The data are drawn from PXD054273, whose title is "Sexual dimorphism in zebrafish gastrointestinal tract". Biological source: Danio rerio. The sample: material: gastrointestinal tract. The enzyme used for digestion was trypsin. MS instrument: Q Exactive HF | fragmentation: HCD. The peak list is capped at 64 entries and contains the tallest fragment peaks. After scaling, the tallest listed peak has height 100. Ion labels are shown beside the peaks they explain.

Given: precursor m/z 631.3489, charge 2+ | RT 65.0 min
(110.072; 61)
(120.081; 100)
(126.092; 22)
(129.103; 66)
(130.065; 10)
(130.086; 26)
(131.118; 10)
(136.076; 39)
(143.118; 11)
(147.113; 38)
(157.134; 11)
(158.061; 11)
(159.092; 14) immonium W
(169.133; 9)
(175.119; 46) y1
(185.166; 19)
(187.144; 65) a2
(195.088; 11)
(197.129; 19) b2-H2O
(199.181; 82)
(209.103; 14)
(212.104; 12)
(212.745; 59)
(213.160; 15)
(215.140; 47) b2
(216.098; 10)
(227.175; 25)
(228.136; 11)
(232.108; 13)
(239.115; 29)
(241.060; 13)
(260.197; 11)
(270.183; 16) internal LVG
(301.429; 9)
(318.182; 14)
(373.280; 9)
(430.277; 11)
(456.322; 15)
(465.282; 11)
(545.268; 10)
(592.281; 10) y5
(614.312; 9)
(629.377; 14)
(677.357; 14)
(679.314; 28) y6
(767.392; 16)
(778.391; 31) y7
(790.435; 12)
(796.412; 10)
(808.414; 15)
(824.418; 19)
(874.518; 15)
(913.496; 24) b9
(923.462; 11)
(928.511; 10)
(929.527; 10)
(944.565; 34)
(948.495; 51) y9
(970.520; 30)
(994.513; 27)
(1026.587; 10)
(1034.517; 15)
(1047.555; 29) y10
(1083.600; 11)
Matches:
1. TLVGIVSWGSSR 99%
Modifications: none | Elemental formula: C56H92N16O17 | Precursor mass error: +0.5 ppm | Matched intensity: 26% | Bond coverage: 7 of 11 | From protein: chymotrypsin (ctrb.3, Q561U4) | Protein's organism: Danio rerio | Observed mass: 1260.683 Da | Stretches of unproven order: T1-L2, G4-I5, W8-G9